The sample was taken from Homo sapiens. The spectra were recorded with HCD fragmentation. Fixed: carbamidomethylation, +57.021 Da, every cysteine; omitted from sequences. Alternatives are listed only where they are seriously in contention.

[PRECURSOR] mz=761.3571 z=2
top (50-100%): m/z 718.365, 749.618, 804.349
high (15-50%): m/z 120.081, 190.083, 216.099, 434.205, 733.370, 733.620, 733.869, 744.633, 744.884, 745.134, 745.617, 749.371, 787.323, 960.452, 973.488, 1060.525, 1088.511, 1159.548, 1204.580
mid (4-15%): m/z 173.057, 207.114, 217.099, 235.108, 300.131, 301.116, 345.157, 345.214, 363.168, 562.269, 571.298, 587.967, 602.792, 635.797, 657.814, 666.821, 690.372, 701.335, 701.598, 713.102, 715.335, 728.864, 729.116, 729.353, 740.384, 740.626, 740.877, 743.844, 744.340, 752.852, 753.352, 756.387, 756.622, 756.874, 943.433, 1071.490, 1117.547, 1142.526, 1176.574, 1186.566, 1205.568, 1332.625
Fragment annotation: 120.081 [immonium F] | 173.057 [y2-NH3] | 190.083 [y2] | 207.114 [a2] | 216.099 [int SQ] | 217.099 [b2-H2O] | 235.108 [b2] | 300.131 [y3-H2O] | 301.116 [y3-NH3] | 345.157 [b3-H2O] | 363.168 [b3] | 434.205 [b4] | 562.269 [b5] | 602.792 [b12++] | 635.797 [y13-NH3++] | 657.814 [b13-H2O++] | 666.821 [b13++] | 690.372 [a6] | 701.335 [b6-NH3] | 715.335 [b14-NH3++] | 718.365 [b6] | 752.852 [p-NH3++] | 753.352 [p-NH3++ iso1] | 787.323 [y9-NH3] | 804.349 [y9] | 943.433 [y10-NH3] | 960.452 [y10] | 973.488 [b9] | 1060.525 [b10] | 1071.490 [y11-NH3] | 1088.511 [y11] | 1117.547 [b11] | 1142.526 [y12-NH3] | 1159.548 [y12] | 1176.574 [a12] | 1186.566 [b12-H2O] | 1204.580 [b12] | 1332.625 [b13]
Best candidate: FSQAQRPGTSGSQNG, 99%
Neutral mass: 1520.700 Da
Order not shown by the fragments: F1-S2, P7-T9, N14-G15